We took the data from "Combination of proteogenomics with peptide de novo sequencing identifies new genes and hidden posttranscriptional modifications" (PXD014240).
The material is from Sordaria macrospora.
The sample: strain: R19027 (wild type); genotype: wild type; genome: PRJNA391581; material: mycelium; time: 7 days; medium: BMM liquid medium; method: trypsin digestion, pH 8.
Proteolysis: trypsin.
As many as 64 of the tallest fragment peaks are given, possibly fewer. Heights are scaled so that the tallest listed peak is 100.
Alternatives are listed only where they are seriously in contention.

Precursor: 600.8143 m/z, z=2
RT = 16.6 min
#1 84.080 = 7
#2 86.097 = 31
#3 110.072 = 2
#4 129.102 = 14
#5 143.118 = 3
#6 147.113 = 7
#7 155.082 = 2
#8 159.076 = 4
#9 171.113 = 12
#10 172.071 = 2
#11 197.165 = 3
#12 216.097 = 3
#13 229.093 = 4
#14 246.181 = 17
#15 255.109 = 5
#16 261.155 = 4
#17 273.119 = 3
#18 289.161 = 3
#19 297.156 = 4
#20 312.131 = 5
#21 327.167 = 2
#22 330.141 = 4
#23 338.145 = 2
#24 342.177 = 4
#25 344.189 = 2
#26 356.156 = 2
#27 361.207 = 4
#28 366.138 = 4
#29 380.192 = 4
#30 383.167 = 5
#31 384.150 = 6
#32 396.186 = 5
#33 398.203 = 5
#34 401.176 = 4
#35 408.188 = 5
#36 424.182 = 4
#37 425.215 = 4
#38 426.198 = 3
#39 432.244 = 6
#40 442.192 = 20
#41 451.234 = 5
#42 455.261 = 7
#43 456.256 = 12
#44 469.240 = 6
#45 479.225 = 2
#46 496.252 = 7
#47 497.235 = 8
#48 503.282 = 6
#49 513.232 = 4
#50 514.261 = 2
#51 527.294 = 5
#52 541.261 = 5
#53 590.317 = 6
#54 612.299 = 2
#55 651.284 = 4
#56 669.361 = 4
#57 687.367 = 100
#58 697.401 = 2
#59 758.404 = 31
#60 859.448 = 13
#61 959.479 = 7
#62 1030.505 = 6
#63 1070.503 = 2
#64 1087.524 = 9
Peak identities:
687.367 → y7
758.404 → y8
86.097 → imm(L/I)
442.192 → internal-PSAAD
246.181 → y2
129.102 → y1-H2O
859.448 → y9
171.113 → b2
497.235 → b6-NH3
496.252 → b6-H2O
84.080 → imm(K-NH3)
147.113 → y1
590.317 → y6
503.282 → y5
432.244 → y4
541.261 → internal-PSAADV
255.109 → internal-GNT-H2O
361.207 → y3
342.177 → b4
330.141 → internal-GGNT
669.361 → y7-H2O
159.076 → internal-SA
229.093 → internal-GGN
425.215 → b5-H2O
426.198 → b5-NH3
143.118 → a2
216.097 → internal-NT
273.119 → internal-GNT
172.071 → internal-GN
327.167 → internal-APSA
514.261 → b6
344.189 → y7++
1070.503 → y12-NH3
Best match: LGGNTAPSAADVK (prob. 99%)
Matched intensity: 71%; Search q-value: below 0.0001; From protein: 60S acidic ribosomal protein P2 (SMACR_00256, A0A8S9A4E6); Location: 12-24; Neutral mass: 1199.614 Da; Specificity: one end was not made by the enzyme; Stretches of unproven order: L1-G2, G3-N4